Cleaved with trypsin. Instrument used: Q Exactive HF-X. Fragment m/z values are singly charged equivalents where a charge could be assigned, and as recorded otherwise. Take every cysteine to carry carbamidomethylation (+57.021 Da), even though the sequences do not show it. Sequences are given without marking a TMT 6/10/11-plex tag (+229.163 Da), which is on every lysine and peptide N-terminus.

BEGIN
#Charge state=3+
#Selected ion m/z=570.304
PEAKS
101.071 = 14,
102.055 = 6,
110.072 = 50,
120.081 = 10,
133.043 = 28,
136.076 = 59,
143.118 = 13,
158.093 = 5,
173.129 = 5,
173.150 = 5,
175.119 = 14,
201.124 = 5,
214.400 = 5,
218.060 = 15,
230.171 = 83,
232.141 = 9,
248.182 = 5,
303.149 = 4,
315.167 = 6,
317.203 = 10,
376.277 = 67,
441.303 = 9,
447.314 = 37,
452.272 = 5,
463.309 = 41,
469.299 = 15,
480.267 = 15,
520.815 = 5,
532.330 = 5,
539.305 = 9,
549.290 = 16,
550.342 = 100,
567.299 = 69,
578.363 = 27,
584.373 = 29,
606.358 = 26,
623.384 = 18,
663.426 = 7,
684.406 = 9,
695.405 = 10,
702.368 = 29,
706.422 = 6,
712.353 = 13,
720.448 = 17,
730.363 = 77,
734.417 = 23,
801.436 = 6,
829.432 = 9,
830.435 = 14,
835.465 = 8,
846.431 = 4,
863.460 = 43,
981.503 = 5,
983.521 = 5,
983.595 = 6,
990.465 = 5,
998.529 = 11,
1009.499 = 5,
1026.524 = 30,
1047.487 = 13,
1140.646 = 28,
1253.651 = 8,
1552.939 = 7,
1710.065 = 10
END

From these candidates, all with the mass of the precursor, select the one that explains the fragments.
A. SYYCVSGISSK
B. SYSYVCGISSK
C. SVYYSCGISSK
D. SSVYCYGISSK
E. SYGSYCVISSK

B, namely SYSYVCGISSK. Matched b and y ions by option: 7 for A, 10 for B, 7 for C, 6 for D and 6 for E.

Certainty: 99%
What each peak is: 550.342 y3, 230.171 cleaved tag, 730.363 b4, 567.299 b3, 376.277 y1, 136.076 immonium Y, 863.460 y6-NH3, 463.309 y2, 702.368 a4, 133.043 immonium C(cam), 720.448 y5, 549.290 b3-H2O, 218.060 int CG, 480.267 b2, 712.353 b4-H2O, 317.203 b1, 829.432 b5, 539.305 a3, 663.426 y4, 801.436 a5, 452.272 a2, 201.124 int IS, 532.330 y3-H2O, 173.129 int IS-CO